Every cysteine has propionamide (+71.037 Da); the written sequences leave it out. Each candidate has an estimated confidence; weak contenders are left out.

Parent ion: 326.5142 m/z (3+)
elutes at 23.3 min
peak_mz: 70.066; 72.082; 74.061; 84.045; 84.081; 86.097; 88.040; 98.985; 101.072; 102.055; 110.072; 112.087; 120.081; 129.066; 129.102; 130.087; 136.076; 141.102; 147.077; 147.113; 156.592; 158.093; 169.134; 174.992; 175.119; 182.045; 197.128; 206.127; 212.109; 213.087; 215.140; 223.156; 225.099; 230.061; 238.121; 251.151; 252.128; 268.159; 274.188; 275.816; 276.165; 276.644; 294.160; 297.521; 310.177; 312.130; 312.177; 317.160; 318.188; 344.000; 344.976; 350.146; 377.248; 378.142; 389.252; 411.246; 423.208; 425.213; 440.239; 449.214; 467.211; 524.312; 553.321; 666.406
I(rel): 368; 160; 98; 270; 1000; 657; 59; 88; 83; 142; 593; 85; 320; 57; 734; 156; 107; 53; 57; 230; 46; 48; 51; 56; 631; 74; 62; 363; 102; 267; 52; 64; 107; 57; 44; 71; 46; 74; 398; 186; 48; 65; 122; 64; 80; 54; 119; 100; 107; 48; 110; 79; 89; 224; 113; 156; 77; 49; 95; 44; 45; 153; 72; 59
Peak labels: 84.05 -> imm. Q-NH3; 86.10 -> imm. L/I; 101.07 -> imm. Q; 110.07 -> imm. H; 112.09 -> imm. R-NH3; 147.08 -> a2; 156.59 -> y2++; 158.09 -> y1-NH3; 175.12 -> y1; 212.11 -> y3-NH3++; 312.13 -> b3; 312.18 -> y2; 423.21 -> y3-NH3; 425.21 -> b4; 440.24 -> y3; 553.32 -> y4; 666.41 -> y5
Assignment: SSHLIQHR (0.98)
Modified residues: none
Elemental formula: C41H68N16O12
Theoretical neutral mass: 976.5203 Da
Explained intensity: 30%
Cleavages seen: 5 of 7
Protein match: Zinc finger protein 629 (ZNF629, Q9UEG4)
Taxon: Homo sapiens

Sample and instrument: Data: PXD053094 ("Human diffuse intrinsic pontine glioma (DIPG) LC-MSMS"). The sample is from Homo sapiens. The sample: material: anti-Flag immunoprecipitate from whole-cell lysate; extract: Flag affinity pull-down, SDS-PAGE gel bands. The protease used was trypsin. Setup: Q Exactive HF, HCD.